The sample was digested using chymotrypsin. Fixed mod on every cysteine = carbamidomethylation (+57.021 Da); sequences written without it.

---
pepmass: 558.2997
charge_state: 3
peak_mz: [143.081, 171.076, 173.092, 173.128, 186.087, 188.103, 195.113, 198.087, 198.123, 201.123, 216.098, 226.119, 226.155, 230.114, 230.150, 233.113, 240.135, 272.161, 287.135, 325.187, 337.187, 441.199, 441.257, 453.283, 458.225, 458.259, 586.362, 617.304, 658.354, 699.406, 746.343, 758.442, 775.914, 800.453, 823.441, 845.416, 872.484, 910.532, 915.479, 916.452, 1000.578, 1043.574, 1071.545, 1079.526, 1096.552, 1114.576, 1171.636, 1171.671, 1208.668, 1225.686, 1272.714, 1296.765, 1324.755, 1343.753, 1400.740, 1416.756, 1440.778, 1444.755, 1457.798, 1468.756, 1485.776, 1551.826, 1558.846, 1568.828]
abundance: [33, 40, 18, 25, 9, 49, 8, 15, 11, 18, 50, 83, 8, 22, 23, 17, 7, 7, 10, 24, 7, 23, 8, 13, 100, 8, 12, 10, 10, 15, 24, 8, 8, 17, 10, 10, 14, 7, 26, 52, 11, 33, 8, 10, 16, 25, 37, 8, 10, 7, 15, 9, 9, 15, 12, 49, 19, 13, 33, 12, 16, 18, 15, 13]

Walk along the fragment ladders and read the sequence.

The uncharged mass of the precursor at m/z 558.2997 (3+) is 1671.877 Da.

With water plus a proton (19.018) as the starting point, the y ladder from the C-terminus reads:
y2 233.113: +214.095 = a gap consistent with D + V
y4 458.225: +225.112 = a gap consistent with P + Q
y6 699.406: +241.181 = a gap consistent with K + L/I
y7 800.453: +101.047 = T
y8 915.479: +115.026 = D
y9 1043.574: +128.095 = K
y10 1171.671: +128.097 = K
y11 1272.714: +101.043 = T
y12 1343.753: +71.039 = A
y13 1457.798: +114.045 = N
y14 1558.846: +101.048 = T
The whole peptide (MH+) lies 114.04 above the last y ion, matching N

b-ion series, N-terminus onward, starting at 1.007 (a proton):
b2 216.098: +215.091 = a gap consistent with N + T, or Q + S
b ion 1440.778: +1224.680 = a gap that this step does not resolve
Difference between MH+ less water and the last b ion: 214.10 = a gap consistent with D + V

From these steps alone: NTNATKKDT(241.181 Da)(225.112 Da)(214.095 Da).

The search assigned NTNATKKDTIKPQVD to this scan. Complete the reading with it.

IK weighs 241.179, for the gap of 241.181.
PQ weighs 225.111, for the gap of 225.112.
VD weighs 214.095, for the gap of 214.095.
The peptide's calculated mass is 1671.879 Da.

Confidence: very strong
Ions assigned:
ion	m/z
a2	188.103
b2-H2O	198.087
b2	216.098
y2	233.113
internal TNA	287.135
internal PQV	325.187
y4-NH3	441.199
internal KPQV	453.283
y4	458.225
internal KDTI	458.259
y6	699.406
y7	800.453
y8	915.479
y9	1043.574
y10	1171.671
y11	1272.714
y12	1343.753
b13	1440.778
y13	1457.798
y14	1558.846